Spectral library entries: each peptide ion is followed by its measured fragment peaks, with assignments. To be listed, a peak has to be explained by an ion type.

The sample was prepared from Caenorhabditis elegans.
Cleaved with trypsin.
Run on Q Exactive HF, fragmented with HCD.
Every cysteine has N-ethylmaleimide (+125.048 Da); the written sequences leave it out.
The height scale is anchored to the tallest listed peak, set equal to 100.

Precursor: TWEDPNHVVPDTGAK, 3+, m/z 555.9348
mz 129.066 intensity 38 [int. GA] / mz 129.102 intensity 20 [y1-H2O] /
mz 130.086 intensity 9 [y1-NH3] / mz 147.113 intensity 14 [y1] /
mz 159.092 intensity 16 [Imm-W] / mz 197.128 intensity 6 [int. VP] /
mz 212.103 intensity 8 [int. PN] / mz 213.087 intensity 5 [int. DP] /
mz 218.150 intensity 6 [y2] / mz 237.123 intensity 4 [y5-H2O²⁺] /
mz 260.139 intensity 100 [a2] / mz 270.124 intensity 5 [b2-H2O] /
mz 275.171 intensity 7 [y3] / mz 288.134 intensity 43 [b2] /
mz 349.162 intensity 9 [int. PNH] / mz 376.219 intensity 52 [y4] /
mz 440.682 intensity 4 [b7²⁺] / mz 442.193 intensity 4 [int. PDTGA] /
mz 448.230 intensity 7 [int. PNHV] / mz 462.251 intensity 14 [y9²⁺] /
mz 519.271 intensity 5 [y10²⁺] / mz 547.300 intensity 7 [int. PNHVV] /
mz 558.794 intensity 7 [y11-H2O²⁺] / mz 559.287 intensity 18 [y11-NH3²⁺] /
mz 567.799 intensity 46 [y11²⁺] / mz 588.299 intensity 59 [y6] /
mz 625.312 intensity 13 [y12²⁺] / mz 680.828 intensity 21 [y13-H2O²⁺] /
mz 681.329 intensity 22 [y13-H2O²⁺ M+1] / mz 687.367 intensity 42 [y7] /
mz 689.833 intensity 33 [y13²⁺] / mz 782.874 intensity 10 [y14²⁺] /
mz 783.375 intensity 11 [y14²⁺ M+1] / mz 786.435 intensity 24 [y8] /
mz 923.494 intensity 9 [y9]
Match confidence: 0.99

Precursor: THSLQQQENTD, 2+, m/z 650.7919
mz 101.071 intensity 22 [Imm-Q] / mz 102.055 intensity 16 [Imm-E] /
mz 110.072 intensity 28 [Imm-H] / mz 134.045 intensity 14 [y1] /
mz 188.103 intensity 15 [int. NT-CO] / mz 211.119 intensity 8 [a2] /
mz 216.098 intensity 50 [int. NT] / mz 217.082 intensity 31 [y2-H2O] /
mz 226.082 intensity 13 [int. EN-H2O] / mz 235.092 intensity 78 [y2] /
mz 239.114 intensity 100 [b2] / mz 240.098 intensity 17 [int. QE-H2O] /
mz 244.093 intensity 15 [int. EN] / mz 257.124 intensity 22 [int. QQ] /
mz 258.109 intensity 13 [int. QE] / mz 308.135 intensity 15 [b3-H2O] /
mz 326.146 intensity 29 [b3] / mz 331.125 intensity 43 [y3-H2O] /
mz 332.109 intensity 38 [y3-NH3] / mz 348.177 intensity 15 [b6²⁺] /
mz 349.134 intensity 7 [y3] / mz 412.207 intensity 14 [b7²⁺] /
mz 421.219 intensity 22 [b4-H2O] / mz 439.231 intensity 22 [b4] /
mz 476.728 intensity 11 [b8²⁺] / mz 549.279 intensity 15 [b5-H2O] /
mz 567.288 intensity 67 [b5] / mz 575.763 intensity 5 [b10-NH3²⁺] /
mz 584.274 intensity 19 [b10²⁺] / mz 588.224 intensity 10 [y5-H2O] /
mz 642.281 intensity 15 [precursor-NH3²⁺] / mz 677.335 intensity 12 [b6-H2O] /
mz 695.348 intensity 47 [b6] / mz 806.378 intensity 10 [b7-NH3] /
mz 823.406 intensity 46 [b7] / mz 934.437 intensity 5 [b8-H2O] /
mz 935.421 intensity 12 [b8-NH3] / mz 952.449 intensity 48 [b8] /
mz 1066.489 intensity 30 [b9]
Match confidence: 0.99

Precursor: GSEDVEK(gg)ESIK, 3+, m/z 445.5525
mz 102.055 intensity 74 [Imm-E] / mz 117.066 intensity 100 [a2] /
mz 127.050 intensity 31 [b2-H2O] / mz 129.102 intensity 37 [y1-H2O] /
mz 130.086 intensity 41 [y1-NH3] / mz 145.061 intensity 93 [b2] /
mz 147.113 intensity 86 [y1] / mz 173.129 intensity 35 [int. SI-CO] /
mz 187.108 intensity 63 [int. DV-CO] / mz 189.087 intensity 31 [int. SE-CO] /
mz 199.071 intensity 18 [int. SE-H2O] / mz 201.123 intensity 21 [int. SI] /
mz 215.103 intensity 21 [int. DV] / mz 217.082 intensity 31 [int. SE] /
mz 227.066 intensity 18 [int. ED-H2O] / mz 229.118 intensity 11 [int. VE] /
mz 245.077 intensity 38 [int. ED] / mz 256.093 intensity 21 [b3-H2O] /
mz 260.197 intensity 17 [y2] / mz 326.135 intensity 11 [int. EDV-H2O] /
mz 332.109 intensity 10 [int. SED] / mz 344.145 intensity 11 [int. EDV] /
mz 347.229 intensity 46 [y3] / mz 359.707 intensity 10 [y5²⁺] /
mz 371.120 intensity 11 [b4-H2O] / mz 372.189 intensity 14 [int. EK(gg)] /
mz 389.131 intensity 13 [b4] / mz 415.224 intensity 21 [y6-H2O²⁺] /
mz 424.230 intensity 8 [y6²⁺] / mz 458.261 intensity 16 [y4-H2O] /
mz 470.189 intensity 11 [b5-H2O] / mz 473.765 intensity 14 [y7²⁺] /
mz 476.272 intensity 60 [y4] / mz 586.793 intensity 19 [y9-H2O²⁺] /
mz 718.409 intensity 51 [y5] / mz 829.441 intensity 16 [y6-H2O] /
mz 847.452 intensity 65 [y6] / mz 946.521 intensity 14 [y7]
Match confidence: 0.99

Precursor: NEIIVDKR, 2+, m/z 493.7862
mz 72.081 intensity 47 [Imm-V] / mz 84.045 intensity 6 [Imm-E-H2O] /
mz 84.081 intensity 27 [Imm-K-NH3] / mz 86.097 intensity 100 [Imm-L/I] /
mz 87.056 intensity 12 [a1] / mz 88.040 intensity 9 [Imm-D] /
mz 102.055 intensity 14 [Imm-E] / mz 175.119 intensity 17 [y1] /
mz 185.165 intensity 91 [int. IV-CO] / mz 213.160 intensity 27 [int. IV] /
mz 215.139 intensity 5 [int. EI-CO] / mz 216.098 intensity 23 [a2] /
mz 226.082 intensity 12 [b2-H2O] / mz 243.134 intensity 6 [int. EI] /
mz 244.093 intensity 42 [b2] / mz 303.214 intensity 35 [y2] /
mz 315.700 intensity 5 [y5²⁺] / mz 340.151 intensity 3 [b3-NH3] /
mz 357.177 intensity 19 [b3] / mz 372.243 intensity 7 [y6²⁺] /
mz 418.241 intensity 6 [y3] / mz 427.759 intensity 3 [y7-H2O²⁺] /
mz 485.272 intensity 3 [precursor-NH3²⁺] / mz 517.310 intensity 16 [y4] /
mz 630.394 intensity 32 [y5] / mz 743.478 intensity 24 [y6]
Match confidence: 0.99

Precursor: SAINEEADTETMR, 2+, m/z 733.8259
mz 102.055 intensity 9 [Imm-E] / mz 131.082 intensity 21 [a2] /
mz 159.077 intensity 33 [b2] / mz 175.119 intensity 15 [y1] /
mz 216.098 intensity 11 [int. NE-CO] / mz 226.082 intensity 9 [int. NE-H2O] /
mz 228.134 intensity 24 [int. IN] / mz 244.093 intensity 29 [int. NE] /
mz 254.150 intensity 8 [b3-H2O] / mz 272.160 intensity 27 [b3] /
mz 357.177 intensity 11 [int. INE] / mz 369.177 intensity 9 [b4-NH3] /
mz 373.134 intensity 9 [int. NEE] / mz 386.203 intensity 8 [b4] /
mz 407.208 intensity 18 [y3] / mz 498.221 intensity 8 [b5-NH3] /
mz 515.247 intensity 12 [b5] / mz 536.250 intensity 12 [y4] /
mz 637.298 intensity 44 [y5] / mz 752.323 intensity 51 [y6] /
mz 823.361 intensity 96 [y7] / mz 934.394 intensity 11 [y8-H2O] /
mz 952.404 intensity 94 [y8] / mz 1063.434 intensity 12 [y9-H2O] /
mz 1081.448 intensity 65 [y9] / mz 1178.466 intensity 21 [y10-NH3] /
mz 1195.490 intensity 100 [y10] / mz 1308.572 intensity 9 [y11]
Match confidence: 0.99

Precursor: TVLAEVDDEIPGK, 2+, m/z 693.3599
mz 102.055 intensity 7 [Imm-E] / mz 129.102 intensity 15 [y1-H2O] /
mz 130.086 intensity 4 [y1-NH3] / mz 147.113 intensity 8 [y1] /
mz 157.134 intensity 9 [int. LA-CO] / mz 173.092 intensity 4 [int. AE-CO] /
mz 173.128 intensity 81 [a2] / mz 185.128 intensity 13 [int. LA] /
mz 185.165 intensity 3 [int. VL-CO] / mz 201.087 intensity 6 [int. AE] /
mz 201.123 intensity 71 [b2] / mz 204.134 intensity 9 [y2] /
mz 213.160 intensity 5 [int. VL] / mz 229.118 intensity 4 [int. EV] /
mz 283.176 intensity 4 [y3-H2O] / mz 296.197 intensity 5 [b3-H2O] /
mz 301.187 intensity 100 [y3] / mz 314.171 intensity 9 [int. LAE] /
mz 314.207 intensity 23 [b3] / mz 360.103 intensity 4 [int. DDE] /
mz 385.244 intensity 6 [b4] / mz 414.271 intensity 7 [y4] /
mz 459.172 intensity 3 [int. EVDD] / mz 473.188 intensity 4 [int. DDEI] /
mz 496.277 intensity 4 [b5-H2O] / mz 514.287 intensity 4 [b5] /
mz 543.315 intensity 3 [y5] / mz 658.342 intensity 4 [y6] /
mz 773.370 intensity 14 [y7] / mz 872.436 intensity 15 [y8] /
mz 1001.480 intensity 18 [y9] / mz 1072.517 intensity 23 [y10] /
mz 1185.601 intensity 19 [y11]
Match confidence: 0.99